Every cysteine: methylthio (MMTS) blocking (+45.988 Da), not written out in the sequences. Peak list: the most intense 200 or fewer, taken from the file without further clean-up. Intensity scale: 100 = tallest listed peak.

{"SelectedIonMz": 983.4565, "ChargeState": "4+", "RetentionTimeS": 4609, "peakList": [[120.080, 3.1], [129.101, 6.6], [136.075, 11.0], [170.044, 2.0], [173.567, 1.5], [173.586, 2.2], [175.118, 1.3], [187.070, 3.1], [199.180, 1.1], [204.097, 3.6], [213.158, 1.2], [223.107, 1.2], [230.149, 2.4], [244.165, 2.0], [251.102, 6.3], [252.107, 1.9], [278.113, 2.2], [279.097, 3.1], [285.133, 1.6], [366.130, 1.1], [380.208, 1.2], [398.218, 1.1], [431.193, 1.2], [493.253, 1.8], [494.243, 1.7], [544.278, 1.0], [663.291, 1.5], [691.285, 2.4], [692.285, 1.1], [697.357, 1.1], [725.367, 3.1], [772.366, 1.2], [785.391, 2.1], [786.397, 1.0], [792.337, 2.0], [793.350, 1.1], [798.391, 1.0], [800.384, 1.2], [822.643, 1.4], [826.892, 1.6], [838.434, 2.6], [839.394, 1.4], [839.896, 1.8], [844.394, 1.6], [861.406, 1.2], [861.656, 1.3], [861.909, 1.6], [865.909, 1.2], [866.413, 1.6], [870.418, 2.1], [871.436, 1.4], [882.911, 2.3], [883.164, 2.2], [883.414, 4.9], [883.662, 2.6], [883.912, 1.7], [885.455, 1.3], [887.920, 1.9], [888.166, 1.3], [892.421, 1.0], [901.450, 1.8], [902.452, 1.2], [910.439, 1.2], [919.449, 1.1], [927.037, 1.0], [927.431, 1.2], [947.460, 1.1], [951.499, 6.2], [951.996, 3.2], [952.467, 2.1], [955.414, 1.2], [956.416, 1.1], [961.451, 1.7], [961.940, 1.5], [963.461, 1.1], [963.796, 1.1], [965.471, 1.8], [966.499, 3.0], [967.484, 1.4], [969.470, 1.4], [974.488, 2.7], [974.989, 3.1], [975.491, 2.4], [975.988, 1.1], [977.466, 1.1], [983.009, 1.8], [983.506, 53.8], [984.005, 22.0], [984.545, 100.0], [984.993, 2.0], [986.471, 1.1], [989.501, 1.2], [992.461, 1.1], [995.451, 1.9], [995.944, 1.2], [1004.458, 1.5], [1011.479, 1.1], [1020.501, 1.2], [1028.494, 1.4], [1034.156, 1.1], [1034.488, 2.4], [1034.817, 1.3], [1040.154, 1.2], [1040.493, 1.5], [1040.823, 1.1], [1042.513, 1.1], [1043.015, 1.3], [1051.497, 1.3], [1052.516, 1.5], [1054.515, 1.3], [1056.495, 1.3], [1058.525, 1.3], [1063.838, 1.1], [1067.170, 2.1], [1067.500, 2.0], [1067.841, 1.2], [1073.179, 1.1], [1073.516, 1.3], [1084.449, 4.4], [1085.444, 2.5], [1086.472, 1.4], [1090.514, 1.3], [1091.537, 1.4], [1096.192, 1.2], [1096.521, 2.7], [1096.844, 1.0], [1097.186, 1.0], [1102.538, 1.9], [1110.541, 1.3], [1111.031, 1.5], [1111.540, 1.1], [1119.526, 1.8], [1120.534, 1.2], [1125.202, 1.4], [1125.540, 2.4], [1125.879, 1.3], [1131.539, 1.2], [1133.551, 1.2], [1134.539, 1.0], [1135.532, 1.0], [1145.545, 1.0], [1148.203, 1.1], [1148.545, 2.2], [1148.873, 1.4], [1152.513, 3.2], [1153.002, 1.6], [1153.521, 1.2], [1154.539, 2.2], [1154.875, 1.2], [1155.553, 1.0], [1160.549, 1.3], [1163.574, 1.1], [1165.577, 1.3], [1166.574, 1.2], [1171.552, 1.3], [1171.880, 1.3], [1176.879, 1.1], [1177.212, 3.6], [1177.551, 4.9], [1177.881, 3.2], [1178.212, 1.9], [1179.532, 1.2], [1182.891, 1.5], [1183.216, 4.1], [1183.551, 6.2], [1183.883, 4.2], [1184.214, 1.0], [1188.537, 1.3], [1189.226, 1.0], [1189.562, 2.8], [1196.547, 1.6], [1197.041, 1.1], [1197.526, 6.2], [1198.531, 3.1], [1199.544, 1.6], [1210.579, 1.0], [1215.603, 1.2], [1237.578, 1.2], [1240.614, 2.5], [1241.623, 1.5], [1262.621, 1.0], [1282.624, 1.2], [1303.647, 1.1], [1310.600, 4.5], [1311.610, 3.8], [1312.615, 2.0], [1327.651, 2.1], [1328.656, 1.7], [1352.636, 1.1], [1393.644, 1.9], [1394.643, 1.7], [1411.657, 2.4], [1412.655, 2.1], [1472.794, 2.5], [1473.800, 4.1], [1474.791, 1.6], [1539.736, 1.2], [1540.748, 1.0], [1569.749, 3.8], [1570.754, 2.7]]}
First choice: DYFGAHTYELLTKPGEFIHTNWTGHGGSVSSSSYNA
Posterior probability: 0.90
Modified residues: none | Chemical formula: C177H248N46O57 | Theoretical neutral mass: 3929.7921 Da | Precursor mass error: +1.2 ppm | Share of listed intensity explained: 17% | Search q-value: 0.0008 | Species: Mus musculus | Observed mass: 3929.797 Da
What each peak is: y2 204.097 | y12 1152.513 | y23²⁺ 1196.547 | b2 279.097 | b6 691.285 | b7 792.337 | b8 955.414 | b9 1084.449 | b10 1197.526 | b11 1310.600 | b12 1411.657 | b13 1539.736 | b19²⁺ 1110.541 | y2-NH3 187.070 | b10-H2O 1179.532 | b12-H2O 1393.644 | b23-H2O²⁺ 1352.636 | a2 251.102 | a6 663.291 | int GHG 252.107 | int FIH 398.218 | int PGEF 431.193 | int PGEFI 544.278 | immonium F 120.080 | immonium Y 136.075 | b6 M+1 692.285 | b8 M+1 956.416 | b9 M+1 1085.444 | y12 M+1 1153.521 | y23²⁺ M+1 1197.041 | b10 M+1 1198.531 | b10 M+2 1199.544 | b11 M+1 1311.610 | b11 M+2 1312.615 | b12-H2O M+1 1394.643 | b12 M+1 1412.655 | b13 M+1 1540.748

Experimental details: Sample: Mus musculus. Protease for the digest: trypsin. Peptides were fragmented with HCD and the spectra were recorded on Orbitrap Fusion ETD.